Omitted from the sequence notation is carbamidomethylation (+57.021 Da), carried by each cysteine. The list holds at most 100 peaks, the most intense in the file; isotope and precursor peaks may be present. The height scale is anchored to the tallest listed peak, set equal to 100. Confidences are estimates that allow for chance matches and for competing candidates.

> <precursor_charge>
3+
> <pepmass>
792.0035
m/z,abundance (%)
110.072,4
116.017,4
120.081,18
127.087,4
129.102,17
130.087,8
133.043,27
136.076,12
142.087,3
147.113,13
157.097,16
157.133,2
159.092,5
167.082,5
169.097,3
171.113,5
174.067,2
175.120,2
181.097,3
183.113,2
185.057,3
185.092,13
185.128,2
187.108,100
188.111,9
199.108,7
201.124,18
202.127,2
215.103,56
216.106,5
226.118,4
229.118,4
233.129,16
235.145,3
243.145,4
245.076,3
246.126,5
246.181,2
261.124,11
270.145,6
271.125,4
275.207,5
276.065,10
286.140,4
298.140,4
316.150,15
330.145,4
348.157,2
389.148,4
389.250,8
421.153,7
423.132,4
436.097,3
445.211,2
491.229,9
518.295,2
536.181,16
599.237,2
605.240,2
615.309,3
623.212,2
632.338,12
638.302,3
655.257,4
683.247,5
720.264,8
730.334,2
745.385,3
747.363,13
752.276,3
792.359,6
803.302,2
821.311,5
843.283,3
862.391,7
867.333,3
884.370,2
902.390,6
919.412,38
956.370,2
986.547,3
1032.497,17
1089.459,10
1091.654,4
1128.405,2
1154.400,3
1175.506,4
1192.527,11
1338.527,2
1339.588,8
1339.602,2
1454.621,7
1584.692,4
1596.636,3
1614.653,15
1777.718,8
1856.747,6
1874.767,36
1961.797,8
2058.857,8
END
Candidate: DVTPSPYCDFCLGDDNENKK (firm)
Monoisotopic mass: 2372.9889 Da; Intensity explained: 81%; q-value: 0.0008; Measured neutral mass: 2372.989 Da
Fragment matches:
120.081,immonium F
129.102,y1-H2O+
130.087,y1-NH3+
133.043,immonium C(cam)
136.076,immonium Y
147.113,y1+
157.097,int. PS-CO
167.082,int. PS-H2O
171.113,int. LG
181.097,int. TP-H2O
183.113,int. VT-H2O
185.092,int. PS
187.108,a2+
188.111,a2+ M+1
199.108,int. TP
201.124,int. VT
202.127,int. VT M+1
215.103,b2+
216.106,b2+ M+1
233.129,int. PY-CO
243.145,int. NK
261.124,int. PY
275.207,y2+
276.065,int. CD
286.140,int. TPS
298.140,b3-H2O+
316.150,b3+
330.145,int. SPY-H2O
348.157,int. SPY
389.250,y3+
421.153,int. PYC
423.132,int. CDF
445.211,int. PSPY
518.295,y4+
536.181,int. PYCD
605.240,int. PSPYC
615.309,y5-NH3+
632.338,y5+
683.247,int. PYCDF
720.264,int. PSPYCD
730.334,y6-NH3+
747.363,y6+
843.283,int. PYCDFC
862.391,y7+
902.390,y8-NH3+
919.412,y8+
1032.497,y9+
1175.506,y10-NH3+
1192.527,y10+
1339.588,y11+
1454.621,y12+
1596.636,y13-H2O+
1614.653,y13+
1777.718,y14+
1874.767,y15+
1961.797,y16+
2058.857,y17+

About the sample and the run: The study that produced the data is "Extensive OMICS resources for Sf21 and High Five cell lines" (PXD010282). The study covers Spodoptera frugiperda and Trichoplusia ni. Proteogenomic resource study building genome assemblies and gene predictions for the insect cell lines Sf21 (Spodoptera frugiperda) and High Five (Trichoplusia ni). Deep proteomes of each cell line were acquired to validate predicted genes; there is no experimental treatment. Digestion was done with trypsin. These are deconvoluted peaks, so an ion of higher charge, the precursor included, can appear at its 1+ m/z.